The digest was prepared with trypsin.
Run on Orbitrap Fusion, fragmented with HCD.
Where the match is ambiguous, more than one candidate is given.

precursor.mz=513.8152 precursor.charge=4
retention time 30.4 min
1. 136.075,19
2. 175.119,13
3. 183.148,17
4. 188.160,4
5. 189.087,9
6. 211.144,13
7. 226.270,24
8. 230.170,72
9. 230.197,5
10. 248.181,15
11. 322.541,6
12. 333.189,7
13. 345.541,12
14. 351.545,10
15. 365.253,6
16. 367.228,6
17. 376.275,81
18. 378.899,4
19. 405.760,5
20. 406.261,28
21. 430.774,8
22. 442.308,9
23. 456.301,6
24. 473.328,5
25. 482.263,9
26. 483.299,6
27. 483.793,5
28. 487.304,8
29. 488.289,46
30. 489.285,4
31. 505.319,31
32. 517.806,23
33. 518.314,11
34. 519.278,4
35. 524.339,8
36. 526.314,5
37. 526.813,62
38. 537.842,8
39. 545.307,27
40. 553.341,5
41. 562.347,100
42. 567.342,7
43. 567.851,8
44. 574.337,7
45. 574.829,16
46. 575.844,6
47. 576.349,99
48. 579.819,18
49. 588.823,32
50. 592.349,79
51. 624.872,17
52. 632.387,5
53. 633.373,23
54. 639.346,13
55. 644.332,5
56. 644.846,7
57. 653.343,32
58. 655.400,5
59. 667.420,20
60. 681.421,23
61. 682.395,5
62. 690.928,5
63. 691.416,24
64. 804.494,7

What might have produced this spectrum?
[TMT6plex]-HSK[TMT6plex]PGSVPLVSEK[TMT6plex], confident, 99%

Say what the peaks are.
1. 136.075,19 ?
2. 175.119,13 ?
3. 183.148,17 PL-CO internal
4. 188.160,4 ?
5. 189.087,9 ?
6. 211.144,13 PL internal
7. 226.270,24 ?
8. 230.170,72 whole tag
9. 230.197,5 ?
10. 248.181,15 ?
11. 322.541,6 ?
12. 333.189,7 ?
13. 345.541,12 ?
14. 351.545,10 b6³⁺
15. 365.253,6 ?
16. 367.228,6 b1
17. 376.275,81 y1
18. 378.899,4 ?
19. 405.760,5 ?
20. 406.261,28 b3²⁺
21. 430.774,8 ?
22. 442.308,9 ?
23. 456.301,6 ?
24. 473.328,5 ?
25. 482.263,9 ?
26. 483.299,6 b5²⁺
27. 483.793,5 ?
28. 487.304,8 y2-H2O
29. 488.289,46 y2-NH3
30. 489.285,4 ?
31. 505.319,31 y2
32. 517.806,23 b6-H2O²⁺
33. 518.314,11 ?
34. 519.278,4 ?
35. 524.339,8 ?
36. 526.314,5 ?
37. 526.813,62 b6²⁺
38. 537.842,8 ?
39. 545.307,27 ?
40. 553.341,5 ?
41. 562.347,100 ?
42. 567.342,7 b7-H2O²⁺
43. 567.851,8 ?
44. 574.337,7 y3-H2O
45. 574.829,16 ?
46. 575.844,6 ?
47. 576.349,99 b7²⁺
48. 579.819,18 ?
49. 588.823,32 ?
50. 592.349,79 y3
51. 624.872,17 b8²⁺
52. 632.387,5 ?
53. 633.373,23 ?
54. 639.346,13 ?
55. 644.332,5 ?
56. 644.846,7 ?
57. 653.343,32 ?
58. 655.400,5 ?
59. 667.420,20 ?
60. 681.421,23 b9²⁺
61. 682.395,5 ?
62. 690.928,5 ?
63. 691.416,24 y4
64. 804.494,7 y5

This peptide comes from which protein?
DDB1- and CUL4-associated factor 13 (DCAF13, Q9NV06), residues 424 to 436.

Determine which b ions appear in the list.
b1, b3, b5, b6, b7, b8 and b9.

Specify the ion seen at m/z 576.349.
The peak at m/z 576.349 belongs to b7²⁺, i.e. the first 7 residues (HSKPGSV), charge 2+.

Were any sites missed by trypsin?
Missed sites: 0.